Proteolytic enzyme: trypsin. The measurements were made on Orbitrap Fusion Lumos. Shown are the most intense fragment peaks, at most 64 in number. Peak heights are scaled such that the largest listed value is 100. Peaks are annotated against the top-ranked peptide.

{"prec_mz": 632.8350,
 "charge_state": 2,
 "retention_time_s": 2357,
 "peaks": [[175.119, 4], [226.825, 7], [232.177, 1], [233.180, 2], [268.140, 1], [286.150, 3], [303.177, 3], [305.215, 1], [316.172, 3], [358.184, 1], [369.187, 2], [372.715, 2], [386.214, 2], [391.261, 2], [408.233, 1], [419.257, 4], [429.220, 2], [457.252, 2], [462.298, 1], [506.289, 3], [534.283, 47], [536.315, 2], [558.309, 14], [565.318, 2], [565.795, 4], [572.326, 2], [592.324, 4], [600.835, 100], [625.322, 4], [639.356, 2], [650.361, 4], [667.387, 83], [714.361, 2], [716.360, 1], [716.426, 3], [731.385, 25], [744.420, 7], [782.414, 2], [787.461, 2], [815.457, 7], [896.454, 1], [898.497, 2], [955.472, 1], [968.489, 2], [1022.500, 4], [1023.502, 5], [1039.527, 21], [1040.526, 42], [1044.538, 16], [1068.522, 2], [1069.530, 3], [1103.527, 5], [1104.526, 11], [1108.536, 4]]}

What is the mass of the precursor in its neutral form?
It is 1263.655 Da, since (m/z − 1.00728) × 2 gives that value.

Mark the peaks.
175.119 y(1)
286.150 y(2)-17
303.177 y(2)
305.215 cleaved tag
386.214 y(3)-64
391.261 a(1)
419.257 b(1)
457.252 y(4)-64
506.289 a(2)
534.283 b(2)
600.835 p-64^2
667.387 y(6)-64
714.361 y(6)-17
716.426 a(4)
731.385 y(6)
744.420 b(4)
782.414 y(7)-64
787.461 a(5)
815.457 b(5)
898.497 b(6)-64

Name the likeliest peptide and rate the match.
(+304.21)-NDPLAM(+15.99)QR
Reliability: 99%

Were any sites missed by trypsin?
Zero missed sites.

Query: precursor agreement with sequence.
Calculation gives m/z 632.8356, hence an error of -0.9 ppm.